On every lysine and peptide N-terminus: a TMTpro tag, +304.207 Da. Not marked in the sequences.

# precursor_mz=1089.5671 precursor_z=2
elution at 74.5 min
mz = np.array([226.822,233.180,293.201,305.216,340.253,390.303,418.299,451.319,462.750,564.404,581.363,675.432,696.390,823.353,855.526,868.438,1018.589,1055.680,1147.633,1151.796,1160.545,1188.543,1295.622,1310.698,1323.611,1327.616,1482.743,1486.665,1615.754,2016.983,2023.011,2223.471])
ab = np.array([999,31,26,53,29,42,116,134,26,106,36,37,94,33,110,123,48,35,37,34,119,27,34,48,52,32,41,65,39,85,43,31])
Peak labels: 305.216 -> tag ion | 390.303 -> a1 | 418.299 -> b1 | 451.319 -> y1 | 564.404 -> y2 | 581.363 -> b2 | 675.432 -> y3-17 | 696.390 -> b3 | 855.526 -> y4 | 868.438 -> b5 | 1018.589 -> y5 | 1147.633 -> y6 | 1160.545 -> b7 | 1310.698 -> y7 | 1323.611 -> b8 | 1482.743 -> y9 | 1486.665 -> b9
Candidate sequences:
  IYDGDYEYYQLK	near certain
Modifications: only the fixed ones
Formula: C90[13C]14H150N16[15N]4O30
Calculated monoisotopic mass: 2177.1178 Da
Precursor error: +0.9 ppm
Explained intensity: 46%
Cleavages seen: 10 of 11
Residues the ladder does not order: G4-D5

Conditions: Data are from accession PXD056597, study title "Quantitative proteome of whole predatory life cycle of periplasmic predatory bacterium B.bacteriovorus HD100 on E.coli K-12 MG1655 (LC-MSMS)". The analysed material came from Bdellovibrio bacteriovorus HD100. The proteins had been digested by trypsin. Instrument: Orbitrap Fusion Lumos.